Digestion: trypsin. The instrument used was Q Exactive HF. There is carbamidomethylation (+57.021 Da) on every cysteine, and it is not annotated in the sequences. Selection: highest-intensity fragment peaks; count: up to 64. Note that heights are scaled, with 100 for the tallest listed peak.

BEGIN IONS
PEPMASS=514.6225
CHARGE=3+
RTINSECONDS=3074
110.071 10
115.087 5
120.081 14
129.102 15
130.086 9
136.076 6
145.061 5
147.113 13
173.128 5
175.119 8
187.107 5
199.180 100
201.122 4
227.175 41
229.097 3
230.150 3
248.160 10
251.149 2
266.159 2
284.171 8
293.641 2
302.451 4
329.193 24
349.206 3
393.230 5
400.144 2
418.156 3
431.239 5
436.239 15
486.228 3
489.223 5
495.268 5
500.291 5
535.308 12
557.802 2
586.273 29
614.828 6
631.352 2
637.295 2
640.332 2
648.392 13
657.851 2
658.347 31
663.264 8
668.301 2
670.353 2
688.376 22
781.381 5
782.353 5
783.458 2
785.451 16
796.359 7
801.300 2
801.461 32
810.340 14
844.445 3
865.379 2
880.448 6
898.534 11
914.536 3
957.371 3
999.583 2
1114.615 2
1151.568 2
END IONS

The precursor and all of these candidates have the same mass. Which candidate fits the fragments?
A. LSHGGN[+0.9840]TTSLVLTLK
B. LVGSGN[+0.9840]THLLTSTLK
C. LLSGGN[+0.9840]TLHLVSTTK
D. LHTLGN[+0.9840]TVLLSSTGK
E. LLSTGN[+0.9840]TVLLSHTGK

C

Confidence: near certain, 99%
Marked peaks:
ion	m/z
a2+	199.180
b2+	227.175
y13++	658.347
y7+	785.451
y4+	436.239
y1-H2O+	129.102
y6+	648.392
y1+	147.113
y5+	535.308
y8+	898.534
y2+	248.160
Imm-H	110.071
y1-NH3+	130.086
y12++	614.828
internal SG	145.061
internal VS	187.107
y7++	393.230
internal LS-CO	173.128
b10-H2O++	495.268
y9++	500.291
internal LS	201.122
y3+	349.206
y2-H2O+	230.150
y9+	999.583
y10+	1114.615
internal LH	251.149
y10++	557.802